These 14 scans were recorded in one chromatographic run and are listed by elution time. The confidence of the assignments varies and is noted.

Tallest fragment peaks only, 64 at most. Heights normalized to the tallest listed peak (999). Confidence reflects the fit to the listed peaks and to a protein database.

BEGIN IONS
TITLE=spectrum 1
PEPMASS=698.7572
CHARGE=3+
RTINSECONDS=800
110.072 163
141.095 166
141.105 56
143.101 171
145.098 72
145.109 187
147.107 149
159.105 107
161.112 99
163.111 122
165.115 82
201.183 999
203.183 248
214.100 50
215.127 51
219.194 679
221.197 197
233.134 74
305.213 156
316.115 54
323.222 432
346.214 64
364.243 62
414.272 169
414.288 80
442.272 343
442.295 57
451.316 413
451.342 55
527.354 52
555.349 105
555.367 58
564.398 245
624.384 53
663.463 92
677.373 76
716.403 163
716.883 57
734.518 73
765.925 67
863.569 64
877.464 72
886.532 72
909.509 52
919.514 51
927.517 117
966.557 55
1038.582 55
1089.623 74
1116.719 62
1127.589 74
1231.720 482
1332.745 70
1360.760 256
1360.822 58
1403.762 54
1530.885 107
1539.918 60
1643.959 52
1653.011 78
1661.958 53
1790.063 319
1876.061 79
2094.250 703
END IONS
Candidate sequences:
1. (+304.21)-SIVSGAADEILAVLK(+304.21) - 35%
Measured neutral mass: 2093.250 Da
Fragment matches: 305.213 [intact tag], 364.243 [a1+], 451.316 [y1+], 564.398 [y2+], 663.463 [y3+], 734.518 [y4+], 1360.760 [b11+], 1530.885 [b13+], 1643.959 [b14+], 2094.250 [precursor+]

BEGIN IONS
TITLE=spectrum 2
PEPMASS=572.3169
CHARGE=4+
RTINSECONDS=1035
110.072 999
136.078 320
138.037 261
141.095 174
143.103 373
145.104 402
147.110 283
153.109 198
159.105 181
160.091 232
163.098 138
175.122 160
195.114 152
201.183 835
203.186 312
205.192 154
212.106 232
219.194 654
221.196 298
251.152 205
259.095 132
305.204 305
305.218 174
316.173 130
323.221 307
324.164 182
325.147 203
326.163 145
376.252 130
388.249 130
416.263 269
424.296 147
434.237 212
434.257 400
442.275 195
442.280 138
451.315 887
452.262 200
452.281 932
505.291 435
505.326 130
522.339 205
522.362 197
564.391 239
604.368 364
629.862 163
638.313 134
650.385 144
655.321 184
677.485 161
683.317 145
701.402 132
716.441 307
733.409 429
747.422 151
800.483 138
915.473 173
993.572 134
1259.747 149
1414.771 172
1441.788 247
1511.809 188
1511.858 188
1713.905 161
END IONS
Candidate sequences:
1. (+304.21)-FPPEPN(+0.98)GYLHIGHAK(+304.21) - 45%
2. (+304.21)-FPPEPNGYLHIGHAK(+304.21) with an M+1 precursor - 5%
Deamidation and a 13C precursor both add about 1 Da.
Measured neutral mass: 2285.238 Da
Fragment matches for the leading candidate: 110.072 [immonium H], 136.078 [immonium Y], 451.315 [y1+], 452.281 [b1+], 505.326 [y2-NH3+], 522.362 [y2+], 650.385 [y9++], 683.317 [internal PN(+0.98)GYLH], 716.441 [y4+], 1414.771 [y10+], 1511.809 [y11+]

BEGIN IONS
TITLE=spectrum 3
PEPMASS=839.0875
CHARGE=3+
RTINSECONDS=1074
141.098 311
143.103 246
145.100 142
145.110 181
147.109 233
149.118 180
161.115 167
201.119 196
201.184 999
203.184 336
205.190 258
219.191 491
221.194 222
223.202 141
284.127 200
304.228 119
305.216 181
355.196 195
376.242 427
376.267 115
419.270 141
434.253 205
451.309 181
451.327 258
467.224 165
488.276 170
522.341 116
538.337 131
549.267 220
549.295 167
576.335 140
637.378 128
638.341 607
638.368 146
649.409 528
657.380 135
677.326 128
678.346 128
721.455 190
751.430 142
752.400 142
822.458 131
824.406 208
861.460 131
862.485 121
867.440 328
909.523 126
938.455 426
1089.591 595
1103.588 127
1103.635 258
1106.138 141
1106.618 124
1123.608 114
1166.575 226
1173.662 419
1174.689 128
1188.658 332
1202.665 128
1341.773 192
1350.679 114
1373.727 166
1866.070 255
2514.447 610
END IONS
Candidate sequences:
1. (+304.21)-EN(+0.98)QFNVEPGNTLDDDAK(+304.21) - 70%
2. (+304.21)-ENQ(+0.98)FNVEPGNTLDDDAK(+304.21) - 20%
The peaks do not settle the modification site.
Measured neutral mass: 2514.241 Da
Fragment matches for the leading candidate: 434.253 [b1+], 451.309 [y1+], 637.378 [y3+], 752.400 [y4+], 824.406 [b4+], 867.440 [y5+], 938.455 [b5+], 1166.575 [b7+]

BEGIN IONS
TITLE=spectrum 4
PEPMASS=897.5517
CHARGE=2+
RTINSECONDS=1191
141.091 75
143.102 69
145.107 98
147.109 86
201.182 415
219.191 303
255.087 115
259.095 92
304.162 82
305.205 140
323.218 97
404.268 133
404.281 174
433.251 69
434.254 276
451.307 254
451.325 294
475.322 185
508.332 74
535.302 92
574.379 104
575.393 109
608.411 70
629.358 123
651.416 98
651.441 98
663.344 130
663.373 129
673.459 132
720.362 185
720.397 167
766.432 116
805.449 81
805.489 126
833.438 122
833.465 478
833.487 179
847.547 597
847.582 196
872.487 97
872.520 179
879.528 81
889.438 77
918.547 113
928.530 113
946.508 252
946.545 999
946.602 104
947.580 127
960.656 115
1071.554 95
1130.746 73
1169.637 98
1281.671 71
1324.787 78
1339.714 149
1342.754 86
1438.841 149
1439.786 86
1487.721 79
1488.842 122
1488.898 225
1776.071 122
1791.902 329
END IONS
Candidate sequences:
1. (+304.21)-ETQGLIPVTVK(+304.21) with an M+1 precursor - 99%
From protein: Replication protein A C-terminal domain-containing protein (Ahy_B06g085469, A0A444YUM3) | Measured neutral mass: 1793.089 Da (M+1 peak)
Fragment matches: 434.254 [b1+], 451.325 [y1+], 535.302 [b2+], 651.441 [y3+], 663.373 [b3+], 833.465 [b5+], 847.547 [y5+], 928.530 [b6-H2O+], 946.545 [b6+], 960.656 [y6+], 1130.746 [y8+], 1324.787 [b10-H2O+]

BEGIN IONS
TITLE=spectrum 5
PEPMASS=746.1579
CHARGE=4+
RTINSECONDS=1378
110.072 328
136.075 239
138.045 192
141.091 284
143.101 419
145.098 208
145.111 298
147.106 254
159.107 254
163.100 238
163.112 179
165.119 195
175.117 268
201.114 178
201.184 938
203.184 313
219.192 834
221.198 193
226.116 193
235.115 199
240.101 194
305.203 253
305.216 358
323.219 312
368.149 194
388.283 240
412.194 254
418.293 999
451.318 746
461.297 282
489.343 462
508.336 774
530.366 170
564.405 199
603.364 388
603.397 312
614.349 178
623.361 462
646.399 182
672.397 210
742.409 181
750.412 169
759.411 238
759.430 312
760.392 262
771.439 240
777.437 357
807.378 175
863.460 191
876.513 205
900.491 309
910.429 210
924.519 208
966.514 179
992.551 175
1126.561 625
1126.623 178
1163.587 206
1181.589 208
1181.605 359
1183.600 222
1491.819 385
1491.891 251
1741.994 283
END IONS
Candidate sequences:
1. (+304.21)-LANSSFSDLQK(+304.21)PQGEFDGK(+304.21) with an M+1 precursor - 65%
Measured neutral mass: 2980.602 Da (M+1 peak)
Fragment matches: 418.293 [b1+], 451.318 [y1+], 489.343 [b2+], 508.336 [y2+], 623.361 [y3+], 672.397 [b4-H2O+], 759.430 [b5-H2O+], 777.437 [b5+], 924.519 [b6+], 1126.561 [b8+], 1163.587 [y8-H2O+], 1181.605 [y8+], 1741.994 [y10+]

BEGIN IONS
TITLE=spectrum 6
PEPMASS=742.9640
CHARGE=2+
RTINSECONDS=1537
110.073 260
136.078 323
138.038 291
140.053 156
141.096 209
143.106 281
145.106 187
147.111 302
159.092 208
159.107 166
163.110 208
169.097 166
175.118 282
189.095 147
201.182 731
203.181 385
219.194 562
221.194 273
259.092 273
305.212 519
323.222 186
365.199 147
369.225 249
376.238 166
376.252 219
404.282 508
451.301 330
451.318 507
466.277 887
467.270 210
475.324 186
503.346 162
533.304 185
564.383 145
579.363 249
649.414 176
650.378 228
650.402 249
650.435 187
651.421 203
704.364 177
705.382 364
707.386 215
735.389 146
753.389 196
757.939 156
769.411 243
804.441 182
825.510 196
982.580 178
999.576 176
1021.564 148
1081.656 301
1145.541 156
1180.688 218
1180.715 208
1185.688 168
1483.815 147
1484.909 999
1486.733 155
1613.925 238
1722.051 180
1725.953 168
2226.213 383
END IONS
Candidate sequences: unassigned
Measured neutral mass: 1483.913 Da

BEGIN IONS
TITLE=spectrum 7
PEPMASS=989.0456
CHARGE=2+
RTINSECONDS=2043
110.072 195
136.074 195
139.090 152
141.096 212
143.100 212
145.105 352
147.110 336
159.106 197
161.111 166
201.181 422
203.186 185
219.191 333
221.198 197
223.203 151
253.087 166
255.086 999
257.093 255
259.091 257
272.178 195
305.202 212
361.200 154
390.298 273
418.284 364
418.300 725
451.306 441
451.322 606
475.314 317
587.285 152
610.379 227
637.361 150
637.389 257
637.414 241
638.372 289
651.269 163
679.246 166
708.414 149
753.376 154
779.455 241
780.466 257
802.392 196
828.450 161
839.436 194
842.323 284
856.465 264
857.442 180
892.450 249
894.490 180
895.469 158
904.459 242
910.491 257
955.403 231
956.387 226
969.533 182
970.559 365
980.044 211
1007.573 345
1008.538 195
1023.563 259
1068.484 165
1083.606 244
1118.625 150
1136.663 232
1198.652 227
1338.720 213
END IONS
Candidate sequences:
1. (+304.21)-IGYSMILDAEQK(+304.21) with an M+1 precursor - 99%
Measured neutral mass: 1976.077 Da (M+1 peak)
Fragment matches: 136.074 [immonium Y], 390.298 [a1+], 418.300 [b1+], 451.322 [y1+], 475.314 [b2+], 610.379 [a3+], 638.372 [b3+], 708.414 [y3+], 779.455 [y4+], 856.465 [b5+], 894.490 [y5+], 969.533 [b6+], 980.044 [precursor-NH3++], 1007.573 [y6+], 1338.720 [y9+]

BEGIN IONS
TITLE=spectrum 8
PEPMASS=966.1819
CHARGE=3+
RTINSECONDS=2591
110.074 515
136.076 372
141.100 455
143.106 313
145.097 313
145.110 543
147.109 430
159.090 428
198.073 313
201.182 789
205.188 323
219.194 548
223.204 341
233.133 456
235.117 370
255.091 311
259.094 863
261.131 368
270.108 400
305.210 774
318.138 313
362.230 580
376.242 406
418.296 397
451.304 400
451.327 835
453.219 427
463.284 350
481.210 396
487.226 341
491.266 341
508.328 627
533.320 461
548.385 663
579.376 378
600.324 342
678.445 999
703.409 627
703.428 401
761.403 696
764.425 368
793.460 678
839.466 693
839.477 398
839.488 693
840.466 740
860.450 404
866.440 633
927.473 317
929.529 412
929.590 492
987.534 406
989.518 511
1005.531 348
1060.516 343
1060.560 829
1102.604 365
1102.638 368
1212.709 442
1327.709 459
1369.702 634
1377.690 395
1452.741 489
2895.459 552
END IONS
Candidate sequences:
1. (+304.21)-GLLDHLWDDTVAGPPPDN(+0.98)GLGK(+304.21) - 75%
Measured neutral mass: 2895.524 Da
Fragment matches: 110.074 [immonium H], 159.090 [immonium W], 305.210 [intact tag], 362.230 [b1+], 451.327 [y1+], 600.324 [y9++], 678.445 [y4+], 703.428 [b4+], 764.425 [y13++], 793.460 [y5+], 987.534 [y7-H2O+], 1102.604 [y8+], 1327.709 [y11+], 1369.702 [b9+], 1452.741 [b10-H2O+]

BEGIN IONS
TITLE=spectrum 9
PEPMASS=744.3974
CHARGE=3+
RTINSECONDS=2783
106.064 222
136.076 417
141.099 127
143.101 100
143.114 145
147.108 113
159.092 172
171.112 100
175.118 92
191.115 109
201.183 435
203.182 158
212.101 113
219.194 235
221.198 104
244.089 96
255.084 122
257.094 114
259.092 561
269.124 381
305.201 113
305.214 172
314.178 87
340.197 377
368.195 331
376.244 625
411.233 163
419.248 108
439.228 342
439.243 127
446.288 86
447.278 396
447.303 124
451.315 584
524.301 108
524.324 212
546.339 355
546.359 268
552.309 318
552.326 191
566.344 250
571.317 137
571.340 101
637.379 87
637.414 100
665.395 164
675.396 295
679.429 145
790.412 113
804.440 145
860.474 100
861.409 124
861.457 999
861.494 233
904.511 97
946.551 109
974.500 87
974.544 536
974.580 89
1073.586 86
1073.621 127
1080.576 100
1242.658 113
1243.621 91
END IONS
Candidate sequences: no reliable match
Measured neutral mass: 2230.170 Da

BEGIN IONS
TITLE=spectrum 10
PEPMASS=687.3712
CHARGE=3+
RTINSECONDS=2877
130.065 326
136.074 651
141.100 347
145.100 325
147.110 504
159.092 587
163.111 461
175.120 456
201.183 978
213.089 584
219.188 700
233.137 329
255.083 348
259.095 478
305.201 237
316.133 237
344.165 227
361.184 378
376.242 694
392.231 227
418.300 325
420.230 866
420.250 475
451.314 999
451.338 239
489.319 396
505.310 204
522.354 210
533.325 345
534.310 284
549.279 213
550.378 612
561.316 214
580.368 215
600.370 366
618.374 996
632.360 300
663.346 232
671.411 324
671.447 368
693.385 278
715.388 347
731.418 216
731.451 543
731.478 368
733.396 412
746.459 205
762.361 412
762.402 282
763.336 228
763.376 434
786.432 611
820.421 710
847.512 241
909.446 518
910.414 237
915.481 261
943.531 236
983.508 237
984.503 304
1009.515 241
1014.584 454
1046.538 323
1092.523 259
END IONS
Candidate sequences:
1. (+304.21)-AIELPDAMEN(+0.98)AGAALIR - 99%
Measured neutral mass: 2059.092 Da
Fragment matches: 175.120 [y1+], 376.242 [b1+], 600.370 [b3-H2O+], 618.374 [b3+], 671.411 [y7+], 731.451 [b4+], 786.432 [y8+], 915.481 [y9+], 943.531 [b6+], 1014.584 [b7+], 1046.538 [y10+]

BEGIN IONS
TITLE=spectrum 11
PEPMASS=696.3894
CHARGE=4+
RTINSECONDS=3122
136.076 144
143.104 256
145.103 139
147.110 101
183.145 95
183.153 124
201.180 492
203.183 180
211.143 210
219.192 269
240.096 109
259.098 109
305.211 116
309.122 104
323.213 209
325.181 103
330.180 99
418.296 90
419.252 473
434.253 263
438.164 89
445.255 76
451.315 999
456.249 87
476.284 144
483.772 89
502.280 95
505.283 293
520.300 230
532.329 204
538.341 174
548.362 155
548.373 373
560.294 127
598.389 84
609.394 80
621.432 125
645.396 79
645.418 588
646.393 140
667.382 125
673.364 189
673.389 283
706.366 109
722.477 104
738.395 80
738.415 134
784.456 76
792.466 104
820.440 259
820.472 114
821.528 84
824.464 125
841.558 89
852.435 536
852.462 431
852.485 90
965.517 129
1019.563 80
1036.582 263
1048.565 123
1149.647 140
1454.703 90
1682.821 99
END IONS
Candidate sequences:
1. (+304.21)-NTFANLALPLFSM(+15.99)AEPVPPK(+304.21) with an M+1 precursor - 80%
2. (+304.21)-NTFANLALPLFSMAEP(+15.99)VPPK(+304.21) with an M+1 precursor - 10%
3. (+304.21)-NTFANLALP(+15.99)LFSMAEPVPPK(+304.21) with an M+1 precursor - 10%
The peaks do not settle the modification site.
Measured neutral mass: 2781.528 Da (M+1 peak)
Fragment matches for the leading candidate: 305.211 [intact tag], 323.213 [y3++], 419.252 [b1+], 451.315 [y1+], 502.280 [b2-H2O+], 520.300 [b2+], 548.373 [y2+], 645.418 [y3+], 667.382 [b3+], 738.415 [b4+], 841.558 [y5+], 852.462 [b5+], 965.517 [b6+], 1019.563 [b7-NH3+], 1036.582 [b7+], 1149.647 [b8+]

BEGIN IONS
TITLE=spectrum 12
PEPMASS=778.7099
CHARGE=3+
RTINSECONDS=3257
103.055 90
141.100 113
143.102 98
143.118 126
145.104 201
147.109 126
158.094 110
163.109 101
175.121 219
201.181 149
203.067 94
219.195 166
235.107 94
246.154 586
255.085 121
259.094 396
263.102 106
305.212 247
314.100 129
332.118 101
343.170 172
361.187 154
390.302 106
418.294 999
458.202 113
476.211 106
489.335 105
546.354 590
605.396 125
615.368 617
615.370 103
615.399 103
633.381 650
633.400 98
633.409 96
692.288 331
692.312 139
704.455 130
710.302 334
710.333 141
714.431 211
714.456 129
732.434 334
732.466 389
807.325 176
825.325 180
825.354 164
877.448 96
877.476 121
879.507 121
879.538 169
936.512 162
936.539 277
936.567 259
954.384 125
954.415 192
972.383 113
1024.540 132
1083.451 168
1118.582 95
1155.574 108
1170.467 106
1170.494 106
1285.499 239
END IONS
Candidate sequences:
1. (+304.21)-LQSVFGLN(-17.03)SEFDSFDDAR - 75%
Measured neutral mass: 2333.108 Da
Fragment matches: 158.094 [y1-NH3+], 175.121 [y1+], 203.067 [internal DS], 235.107 [internal SF], 246.154 [y2+], 263.102 [internal FD], 305.212 [intact tag], 314.100 [internal N(-17.03)SE], 343.170 [y3-H2O+], 361.187 [y3+], 390.302 [a1+], 418.294 [b1+], 458.202 [y4-H2O+], 476.211 [y4+], 546.354 [b2+], 605.396 [a3+], 615.370 [b3-H2O+], 633.381 [b3+], 692.288 [y6-H2O+], 704.455 [a4+], 710.302 [y6+], 714.456 [b4-H2O+], 732.466 [b4+], 807.325 [y7-H2O+], 825.325 [y7+], 879.538 [b5+], 936.539 [b6+], 954.384 [y8-H2O+], 1083.451 [y9-H2O+], 1170.467 [y10-H2O+], 1285.499 [y11+]

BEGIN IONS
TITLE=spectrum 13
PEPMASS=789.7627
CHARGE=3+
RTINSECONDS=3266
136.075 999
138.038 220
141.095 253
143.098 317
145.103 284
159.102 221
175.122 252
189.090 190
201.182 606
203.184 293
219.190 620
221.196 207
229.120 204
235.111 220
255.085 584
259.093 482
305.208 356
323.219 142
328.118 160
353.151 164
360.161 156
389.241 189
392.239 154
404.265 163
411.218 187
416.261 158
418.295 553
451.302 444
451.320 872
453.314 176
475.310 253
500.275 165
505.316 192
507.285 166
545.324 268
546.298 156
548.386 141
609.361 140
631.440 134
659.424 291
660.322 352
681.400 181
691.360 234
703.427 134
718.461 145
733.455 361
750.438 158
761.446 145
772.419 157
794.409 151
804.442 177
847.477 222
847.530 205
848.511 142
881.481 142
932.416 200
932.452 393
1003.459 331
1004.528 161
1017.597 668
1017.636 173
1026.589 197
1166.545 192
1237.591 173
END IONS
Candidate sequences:
1. (+304.21)-IGAIMGLGIAYAGSQN(+0.98)EQLR - 35%
Measured neutral mass: 2366.266 Da
Fragment matches: 136.075 [immonium Y], 175.122 [y1+], 416.261 [y3+], 418.295 [b1+], 475.310 [b2+], 660.322 [y5+], 932.452 [y8+], 1017.597 [b8+], 1166.545 [y10+], 1237.591 [y11+]

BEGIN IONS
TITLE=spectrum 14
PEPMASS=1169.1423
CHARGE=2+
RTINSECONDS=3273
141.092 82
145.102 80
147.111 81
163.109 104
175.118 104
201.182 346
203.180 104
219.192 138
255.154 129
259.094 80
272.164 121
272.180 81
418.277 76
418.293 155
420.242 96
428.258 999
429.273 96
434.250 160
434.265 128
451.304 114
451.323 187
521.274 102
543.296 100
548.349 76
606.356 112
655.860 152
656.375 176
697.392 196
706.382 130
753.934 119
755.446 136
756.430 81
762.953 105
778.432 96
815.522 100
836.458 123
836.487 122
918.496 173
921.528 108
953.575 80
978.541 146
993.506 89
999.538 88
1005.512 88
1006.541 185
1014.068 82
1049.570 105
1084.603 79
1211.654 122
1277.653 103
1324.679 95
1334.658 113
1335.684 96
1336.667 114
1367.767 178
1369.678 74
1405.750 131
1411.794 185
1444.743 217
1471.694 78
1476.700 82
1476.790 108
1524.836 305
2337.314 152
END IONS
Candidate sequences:
1. (+304.21)-LTAAVTAAGGNTSYVLDGVPR - 90%
Measured neutral mass: 2336.270 Da
Fragment matches: 175.118 [y1+], 418.293 [b1+], 428.258 [y4+], 543.296 [y5+], 656.375 [y6+], 755.446 [y7+], 918.496 [y8+], 1277.653 [y12+], 1334.658 [y13+]

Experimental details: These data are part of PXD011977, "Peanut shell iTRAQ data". Species: Arachis hypogaea. iTRAQ-labelled peptides pooled, fractionated by high-pH (pH 9.8) reversed-phase HPLC on a Prominence system, fractions analysed on a TripleTOF 5600. Conditions of this sample: run type: fraction series; material: shell; extract: high-pH reversed-phase peptide fraction; itraq channels: mixed treatment conditions. The enzyme used for digestion was trypsin. Instrument | TripleTOF 5600.